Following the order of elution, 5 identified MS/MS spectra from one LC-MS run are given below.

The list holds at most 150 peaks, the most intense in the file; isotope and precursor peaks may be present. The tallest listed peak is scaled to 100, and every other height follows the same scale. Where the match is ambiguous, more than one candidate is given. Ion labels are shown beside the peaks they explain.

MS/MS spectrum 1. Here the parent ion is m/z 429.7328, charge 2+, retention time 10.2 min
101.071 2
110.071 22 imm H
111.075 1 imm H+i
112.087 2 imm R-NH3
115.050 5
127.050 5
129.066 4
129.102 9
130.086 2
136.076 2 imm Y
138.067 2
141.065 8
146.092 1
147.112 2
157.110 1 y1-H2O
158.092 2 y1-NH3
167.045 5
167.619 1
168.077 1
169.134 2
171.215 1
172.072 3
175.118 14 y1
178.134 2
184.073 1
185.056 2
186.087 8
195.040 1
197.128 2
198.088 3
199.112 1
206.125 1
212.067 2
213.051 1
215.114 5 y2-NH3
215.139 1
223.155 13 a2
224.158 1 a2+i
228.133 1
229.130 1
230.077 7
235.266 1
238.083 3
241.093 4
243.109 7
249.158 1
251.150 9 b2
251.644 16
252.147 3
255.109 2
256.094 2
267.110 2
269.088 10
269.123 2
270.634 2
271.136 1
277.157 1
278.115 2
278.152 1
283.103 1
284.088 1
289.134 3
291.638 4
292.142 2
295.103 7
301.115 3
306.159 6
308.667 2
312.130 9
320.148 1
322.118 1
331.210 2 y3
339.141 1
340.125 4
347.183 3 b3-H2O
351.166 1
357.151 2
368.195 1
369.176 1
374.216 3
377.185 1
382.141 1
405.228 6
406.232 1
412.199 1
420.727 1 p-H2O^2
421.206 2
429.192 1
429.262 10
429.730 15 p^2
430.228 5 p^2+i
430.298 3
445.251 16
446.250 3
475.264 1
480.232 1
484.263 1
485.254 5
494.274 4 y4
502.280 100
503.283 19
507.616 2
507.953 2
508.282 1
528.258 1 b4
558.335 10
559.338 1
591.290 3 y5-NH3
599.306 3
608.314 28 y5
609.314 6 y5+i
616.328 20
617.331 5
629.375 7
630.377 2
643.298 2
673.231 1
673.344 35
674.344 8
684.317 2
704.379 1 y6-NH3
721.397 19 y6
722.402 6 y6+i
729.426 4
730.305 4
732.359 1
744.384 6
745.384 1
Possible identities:
* HLNYVGR (confidence 0.99)
Bonds covered: 5 of 6
Protein: Pseudouridine synthase (Amuc_0242, B2UMD6)
Probably mixed in: GGAGNPVMR (2+, m/z 429.72): 115.050 is b2 | 186.087 is b3 | 243.109 is b4 | 306.159 is y2 | 357.151 is b5 | 405.228 is y3 | 502.280 is y4 | 673.344 is y6 | 684.317 is b8 | 744.384 is y7

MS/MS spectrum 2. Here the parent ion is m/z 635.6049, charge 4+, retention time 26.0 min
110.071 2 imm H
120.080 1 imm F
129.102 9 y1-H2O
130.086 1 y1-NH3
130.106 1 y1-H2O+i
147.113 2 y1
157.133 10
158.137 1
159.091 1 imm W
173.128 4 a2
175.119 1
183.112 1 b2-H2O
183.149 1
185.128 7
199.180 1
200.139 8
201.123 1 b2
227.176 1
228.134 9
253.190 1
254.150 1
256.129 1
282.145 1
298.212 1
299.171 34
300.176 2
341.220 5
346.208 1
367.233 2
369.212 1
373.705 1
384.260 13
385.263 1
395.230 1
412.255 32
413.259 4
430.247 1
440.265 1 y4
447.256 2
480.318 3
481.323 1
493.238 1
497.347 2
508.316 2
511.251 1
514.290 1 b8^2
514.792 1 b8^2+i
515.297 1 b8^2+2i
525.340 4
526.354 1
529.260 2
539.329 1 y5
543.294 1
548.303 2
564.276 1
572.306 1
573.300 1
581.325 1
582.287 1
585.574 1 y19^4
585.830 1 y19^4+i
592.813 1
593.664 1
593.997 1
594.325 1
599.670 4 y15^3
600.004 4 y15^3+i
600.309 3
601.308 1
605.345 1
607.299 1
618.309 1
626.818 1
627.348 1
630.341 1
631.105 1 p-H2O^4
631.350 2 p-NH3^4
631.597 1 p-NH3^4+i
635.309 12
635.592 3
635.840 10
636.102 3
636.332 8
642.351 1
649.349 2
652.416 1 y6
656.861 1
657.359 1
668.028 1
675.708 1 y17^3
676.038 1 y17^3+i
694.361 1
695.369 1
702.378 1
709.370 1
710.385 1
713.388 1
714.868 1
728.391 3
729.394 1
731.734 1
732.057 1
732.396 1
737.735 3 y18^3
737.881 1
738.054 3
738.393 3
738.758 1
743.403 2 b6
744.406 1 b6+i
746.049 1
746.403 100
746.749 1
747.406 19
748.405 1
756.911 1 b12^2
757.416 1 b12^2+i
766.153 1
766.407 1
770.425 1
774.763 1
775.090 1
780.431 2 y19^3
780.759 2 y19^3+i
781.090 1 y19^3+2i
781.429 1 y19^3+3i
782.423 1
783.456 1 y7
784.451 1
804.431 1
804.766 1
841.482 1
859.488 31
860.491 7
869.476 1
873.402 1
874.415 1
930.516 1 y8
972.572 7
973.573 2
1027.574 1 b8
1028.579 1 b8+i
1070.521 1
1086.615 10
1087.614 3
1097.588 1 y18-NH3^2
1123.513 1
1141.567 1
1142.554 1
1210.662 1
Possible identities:
* SLKWLDQRDKNKPFMLVVGHK (confidence 0.90)
Bonds covered: 12 of 20
Protein: Sulfatase (Amuc_1033, B2UQX4)

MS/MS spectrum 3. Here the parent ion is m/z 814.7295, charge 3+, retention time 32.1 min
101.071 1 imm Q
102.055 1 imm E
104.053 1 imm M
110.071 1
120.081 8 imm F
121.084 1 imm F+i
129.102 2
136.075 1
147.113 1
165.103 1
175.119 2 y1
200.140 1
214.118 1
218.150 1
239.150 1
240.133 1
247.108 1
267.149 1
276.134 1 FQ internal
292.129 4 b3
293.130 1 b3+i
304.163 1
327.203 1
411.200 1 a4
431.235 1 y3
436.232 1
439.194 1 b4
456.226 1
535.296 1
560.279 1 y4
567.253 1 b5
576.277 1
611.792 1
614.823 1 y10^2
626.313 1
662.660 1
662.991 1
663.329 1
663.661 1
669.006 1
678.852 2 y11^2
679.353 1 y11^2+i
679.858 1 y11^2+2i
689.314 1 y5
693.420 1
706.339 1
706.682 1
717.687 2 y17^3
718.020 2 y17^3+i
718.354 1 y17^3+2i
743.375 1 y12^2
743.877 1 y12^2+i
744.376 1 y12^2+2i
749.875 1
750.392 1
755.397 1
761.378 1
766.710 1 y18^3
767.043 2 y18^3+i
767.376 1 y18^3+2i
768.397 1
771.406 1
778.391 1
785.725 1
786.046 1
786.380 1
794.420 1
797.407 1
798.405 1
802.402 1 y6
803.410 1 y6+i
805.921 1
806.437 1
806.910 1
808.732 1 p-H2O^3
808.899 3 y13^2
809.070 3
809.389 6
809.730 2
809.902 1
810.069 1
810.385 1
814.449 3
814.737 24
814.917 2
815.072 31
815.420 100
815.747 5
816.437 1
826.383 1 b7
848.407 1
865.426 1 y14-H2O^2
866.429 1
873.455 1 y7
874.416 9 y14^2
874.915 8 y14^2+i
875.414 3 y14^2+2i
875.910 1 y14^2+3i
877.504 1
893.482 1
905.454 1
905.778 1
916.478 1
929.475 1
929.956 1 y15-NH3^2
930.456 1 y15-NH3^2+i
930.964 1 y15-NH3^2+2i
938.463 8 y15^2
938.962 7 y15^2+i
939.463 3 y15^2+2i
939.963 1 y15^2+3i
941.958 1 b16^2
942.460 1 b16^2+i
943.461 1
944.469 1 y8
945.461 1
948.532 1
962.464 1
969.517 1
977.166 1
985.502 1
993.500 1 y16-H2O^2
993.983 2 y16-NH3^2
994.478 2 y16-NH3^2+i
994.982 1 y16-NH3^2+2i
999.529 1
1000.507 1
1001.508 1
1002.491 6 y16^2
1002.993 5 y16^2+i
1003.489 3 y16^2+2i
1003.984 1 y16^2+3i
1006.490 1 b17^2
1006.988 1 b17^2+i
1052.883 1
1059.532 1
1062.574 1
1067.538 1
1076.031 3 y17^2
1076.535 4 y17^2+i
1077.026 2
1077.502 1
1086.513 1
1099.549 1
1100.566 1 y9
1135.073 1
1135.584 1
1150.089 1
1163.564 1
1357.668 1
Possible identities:
* SGFFQKMMEQQRAALEEQQR (confidence 0.99)
Bonds covered: 17 of 19
Protein: Membrane protein insertase YidC (yidC, B2URJ4)

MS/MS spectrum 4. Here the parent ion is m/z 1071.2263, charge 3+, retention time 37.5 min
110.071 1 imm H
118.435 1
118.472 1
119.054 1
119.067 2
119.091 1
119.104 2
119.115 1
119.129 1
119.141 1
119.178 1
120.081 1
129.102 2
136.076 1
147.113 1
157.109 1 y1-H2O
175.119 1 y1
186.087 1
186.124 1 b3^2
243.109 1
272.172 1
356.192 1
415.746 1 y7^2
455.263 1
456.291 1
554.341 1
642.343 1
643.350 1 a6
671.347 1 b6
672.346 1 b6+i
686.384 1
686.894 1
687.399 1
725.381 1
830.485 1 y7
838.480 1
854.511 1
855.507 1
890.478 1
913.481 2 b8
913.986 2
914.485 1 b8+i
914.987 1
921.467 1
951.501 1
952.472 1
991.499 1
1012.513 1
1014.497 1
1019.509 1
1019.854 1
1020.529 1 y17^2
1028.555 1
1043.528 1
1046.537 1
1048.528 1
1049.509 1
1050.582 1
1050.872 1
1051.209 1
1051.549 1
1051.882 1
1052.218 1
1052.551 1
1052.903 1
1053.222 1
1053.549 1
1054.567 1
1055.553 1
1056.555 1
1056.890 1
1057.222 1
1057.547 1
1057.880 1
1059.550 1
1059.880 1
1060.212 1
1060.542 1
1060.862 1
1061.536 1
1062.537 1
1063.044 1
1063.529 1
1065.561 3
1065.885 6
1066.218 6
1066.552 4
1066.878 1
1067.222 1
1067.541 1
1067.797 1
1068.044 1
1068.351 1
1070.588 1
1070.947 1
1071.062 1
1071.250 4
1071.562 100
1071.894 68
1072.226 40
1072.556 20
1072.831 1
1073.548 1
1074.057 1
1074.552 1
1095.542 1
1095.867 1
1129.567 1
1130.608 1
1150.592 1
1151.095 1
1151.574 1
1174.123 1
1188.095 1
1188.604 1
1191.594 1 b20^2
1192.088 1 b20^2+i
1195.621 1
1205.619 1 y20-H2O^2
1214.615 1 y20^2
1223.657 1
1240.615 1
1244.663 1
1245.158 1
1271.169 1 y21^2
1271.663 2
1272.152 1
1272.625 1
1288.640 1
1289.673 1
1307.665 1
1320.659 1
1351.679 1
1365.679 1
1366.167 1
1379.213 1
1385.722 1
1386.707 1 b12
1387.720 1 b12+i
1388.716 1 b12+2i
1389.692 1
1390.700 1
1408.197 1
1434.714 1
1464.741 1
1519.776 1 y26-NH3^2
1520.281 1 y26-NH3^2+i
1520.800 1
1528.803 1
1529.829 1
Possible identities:
* RLTNADLEKMVDTSHEWIIERTGIVER (confidence 0.90)
Bonds covered: 8 of 26
Protein: Beta-ketoacyl-[acyl-carrier-protein] synthase III (fabH, B2UPJ0)

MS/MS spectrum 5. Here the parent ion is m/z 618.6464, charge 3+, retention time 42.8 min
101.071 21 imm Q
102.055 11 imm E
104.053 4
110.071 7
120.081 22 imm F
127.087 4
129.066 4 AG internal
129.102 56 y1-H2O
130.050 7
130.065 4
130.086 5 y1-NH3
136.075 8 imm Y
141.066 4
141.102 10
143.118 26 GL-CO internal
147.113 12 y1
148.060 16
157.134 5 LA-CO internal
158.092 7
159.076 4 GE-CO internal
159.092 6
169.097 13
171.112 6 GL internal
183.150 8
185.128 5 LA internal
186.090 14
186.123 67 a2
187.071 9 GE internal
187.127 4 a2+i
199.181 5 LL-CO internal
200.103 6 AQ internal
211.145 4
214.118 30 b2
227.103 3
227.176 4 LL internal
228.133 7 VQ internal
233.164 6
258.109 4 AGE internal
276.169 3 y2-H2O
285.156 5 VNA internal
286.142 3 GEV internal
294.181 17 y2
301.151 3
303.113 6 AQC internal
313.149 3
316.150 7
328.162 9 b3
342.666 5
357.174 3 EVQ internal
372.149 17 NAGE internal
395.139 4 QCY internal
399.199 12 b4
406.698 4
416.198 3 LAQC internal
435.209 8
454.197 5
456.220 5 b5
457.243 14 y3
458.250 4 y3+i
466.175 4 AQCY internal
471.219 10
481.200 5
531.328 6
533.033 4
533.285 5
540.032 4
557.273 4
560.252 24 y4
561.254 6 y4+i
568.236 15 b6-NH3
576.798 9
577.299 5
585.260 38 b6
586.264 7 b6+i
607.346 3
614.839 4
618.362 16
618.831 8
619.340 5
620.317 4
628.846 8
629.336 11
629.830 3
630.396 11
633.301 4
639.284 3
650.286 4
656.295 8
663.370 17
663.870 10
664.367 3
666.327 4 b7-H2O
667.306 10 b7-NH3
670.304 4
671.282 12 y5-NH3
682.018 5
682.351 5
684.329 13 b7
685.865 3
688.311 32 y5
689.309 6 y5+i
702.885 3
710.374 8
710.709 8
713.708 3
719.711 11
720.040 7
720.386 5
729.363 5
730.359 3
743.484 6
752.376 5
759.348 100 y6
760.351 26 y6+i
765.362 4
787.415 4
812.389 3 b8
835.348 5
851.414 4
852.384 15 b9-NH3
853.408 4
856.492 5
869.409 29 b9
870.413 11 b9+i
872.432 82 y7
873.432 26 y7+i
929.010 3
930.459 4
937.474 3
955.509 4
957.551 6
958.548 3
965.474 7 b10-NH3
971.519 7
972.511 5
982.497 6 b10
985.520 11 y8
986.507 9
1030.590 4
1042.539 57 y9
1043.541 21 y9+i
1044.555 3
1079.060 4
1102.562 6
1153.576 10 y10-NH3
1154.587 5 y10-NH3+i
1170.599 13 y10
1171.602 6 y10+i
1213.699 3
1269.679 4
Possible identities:
* NVNAGEVQGLLAQCYFK (confidence 0.99)
Bonds covered: 15 of 16
Protein: Tetratricopeptide TPR_2 repeat protein (Amuc_0544, B2UP12)
Probably mixed in: GKDAYQHLTDKIMDAIRSLPAE (4+, m/z 618.82): 148.060 is y1 | 301.151 is b3 | 316.150 is y3 | 856.492 is y8 | 971.519 is y9 | 1102.562 is y10

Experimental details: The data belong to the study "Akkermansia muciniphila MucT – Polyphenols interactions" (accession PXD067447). The analysed material came from Akkermansia muciniphila ATCC BAA-835. Protein digestion was performed with trypsin. The instrument was Orbitrap Exploris 480, and the fragmentation method was HCD.